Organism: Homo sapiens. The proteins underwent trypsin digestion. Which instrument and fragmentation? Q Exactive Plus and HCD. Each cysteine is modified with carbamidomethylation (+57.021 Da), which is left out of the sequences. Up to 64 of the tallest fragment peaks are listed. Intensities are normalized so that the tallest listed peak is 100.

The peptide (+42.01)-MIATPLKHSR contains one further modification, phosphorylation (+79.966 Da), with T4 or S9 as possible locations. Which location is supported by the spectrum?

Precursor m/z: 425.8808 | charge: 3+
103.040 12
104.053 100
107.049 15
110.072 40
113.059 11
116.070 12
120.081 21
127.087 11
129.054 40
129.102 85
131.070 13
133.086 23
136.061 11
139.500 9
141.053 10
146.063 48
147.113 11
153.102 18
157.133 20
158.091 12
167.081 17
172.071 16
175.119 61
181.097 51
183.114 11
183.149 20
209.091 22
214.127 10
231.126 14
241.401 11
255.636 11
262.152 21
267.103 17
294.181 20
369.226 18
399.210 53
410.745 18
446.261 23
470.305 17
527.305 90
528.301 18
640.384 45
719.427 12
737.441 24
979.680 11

A modification at T4 accounts for y3 at 399.210, y4 at 527.305 and y5 at 640.384, whereas one at S9 does not. T4 carries the modification: (+42.01)-MIAT(+79.97)PLKHSR.

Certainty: 0.99
What each peak is: 104.053 immonium M; 110.072 immonium H; 146.063 a1; 158.091 y1-NH3; 175.119 y1; 262.152 y2; 369.226 y6++; 399.210 y3; 410.745 y7-H3PO4++; 446.261 y8-H3PO4++; 527.305 y4; 640.384 y5; 719.427 y6-H2O; 737.441 y6